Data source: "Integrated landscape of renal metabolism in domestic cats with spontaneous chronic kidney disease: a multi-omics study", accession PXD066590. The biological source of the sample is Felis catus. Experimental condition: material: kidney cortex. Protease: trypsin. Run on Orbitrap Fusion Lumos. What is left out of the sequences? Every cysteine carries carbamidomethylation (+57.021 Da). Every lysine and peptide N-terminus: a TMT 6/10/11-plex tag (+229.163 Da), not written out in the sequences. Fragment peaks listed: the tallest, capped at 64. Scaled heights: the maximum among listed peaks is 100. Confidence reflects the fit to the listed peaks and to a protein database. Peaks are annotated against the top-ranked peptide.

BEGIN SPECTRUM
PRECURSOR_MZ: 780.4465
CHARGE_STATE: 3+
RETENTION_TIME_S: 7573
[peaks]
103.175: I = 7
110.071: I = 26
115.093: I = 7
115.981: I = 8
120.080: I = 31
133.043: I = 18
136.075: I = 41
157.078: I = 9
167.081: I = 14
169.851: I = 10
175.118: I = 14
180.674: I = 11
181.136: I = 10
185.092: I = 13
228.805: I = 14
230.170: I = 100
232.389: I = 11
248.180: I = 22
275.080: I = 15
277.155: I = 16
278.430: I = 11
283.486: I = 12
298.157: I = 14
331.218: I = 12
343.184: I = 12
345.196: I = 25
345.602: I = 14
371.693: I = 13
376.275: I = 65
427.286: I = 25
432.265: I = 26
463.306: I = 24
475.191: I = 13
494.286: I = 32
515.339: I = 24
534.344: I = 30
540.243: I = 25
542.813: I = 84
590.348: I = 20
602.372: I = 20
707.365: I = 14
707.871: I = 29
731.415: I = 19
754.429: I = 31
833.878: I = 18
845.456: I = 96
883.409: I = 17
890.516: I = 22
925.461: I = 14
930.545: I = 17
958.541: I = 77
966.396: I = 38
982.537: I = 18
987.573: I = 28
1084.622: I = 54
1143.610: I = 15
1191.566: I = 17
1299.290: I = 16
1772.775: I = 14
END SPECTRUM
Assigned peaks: {"376.28": "y1", "463.31": "y2", "534.34": "y3", "890.52": "y7", "987.57": "y8", "494.29": "y8²⁺", "1084.62": "y9", "542.81": "y9²⁺", "331.22": "b1", "515.34": "b3", "602.37": "b4", "731.42": "b5", "845.46": "b6", "958.54": "b7", "590.35": "y10-H2O²⁺", "930.55": "a7", "167.08": "PS-H2O internal", "185.09": "PS internal", "230.17": "cleaved tag"}
Peptide matches:
#1 TLASENIPSLPPGGELASK (99%)
Mods: only the fixed ones | Monoisotopic mass: 2338.3150 Da | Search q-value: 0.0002 | Source protein: protein-serine/threonine phosphatase (RAB21, A0ABI7ZDG1) | Residues: 470-488 | Taxon: Felis catus | Residues the ladder does not order: L2-A3, P8-L10, G13-L16